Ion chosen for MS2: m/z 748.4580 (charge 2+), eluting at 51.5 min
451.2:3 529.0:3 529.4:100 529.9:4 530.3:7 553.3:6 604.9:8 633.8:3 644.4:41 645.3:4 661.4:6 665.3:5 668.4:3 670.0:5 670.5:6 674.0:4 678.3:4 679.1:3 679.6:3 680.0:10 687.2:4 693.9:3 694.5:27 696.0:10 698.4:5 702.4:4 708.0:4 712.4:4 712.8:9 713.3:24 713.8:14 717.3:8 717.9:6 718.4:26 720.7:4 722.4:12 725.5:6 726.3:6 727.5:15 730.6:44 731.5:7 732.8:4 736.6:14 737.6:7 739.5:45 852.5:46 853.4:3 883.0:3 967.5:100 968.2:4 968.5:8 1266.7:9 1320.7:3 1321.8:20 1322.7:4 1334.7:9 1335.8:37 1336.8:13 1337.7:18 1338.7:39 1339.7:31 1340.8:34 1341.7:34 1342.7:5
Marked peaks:
* 529.4 = y5
* 644.4 = y6
* 645.3 = y6 M+1
* 739.5 = precursor-H2O^2+
* 852.5 = b2
* 853.4 = b2 M+1
* 967.5 = b3
* 1321.8 = b7
* 1322.7 = b7 M+1
First choice: [TMTpro]-K[TMTpro]DDAGLIR - very high
Molecular formula: C53[13C]14H116N14[15N]4O19
Theoretical neutral mass: 1494.9015 Da
Precursor mass error: -0.1 ppm
Bonds covered: 3 of 7
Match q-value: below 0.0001
Protein match: Glucanase (KY5_2990c, A0A291Q8X3)
Residues: 79-86
Protein's organism: Streptomyces formicae
Neutral mass: 1494.901 Da
Order not fixed by the main ion series: K1-D2, A4-I7

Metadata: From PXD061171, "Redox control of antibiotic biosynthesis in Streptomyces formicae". The specimen is from Streptomyces formicae. Experimental condition: material: whole-cell biomass; medium: SFM agar; time: 5 days growth. The protease used was trypsin. Instrument: Orbitrap Eclipse; fragmentation: CID. Fragment masses are of low resolution, good to about 0.5 m/z.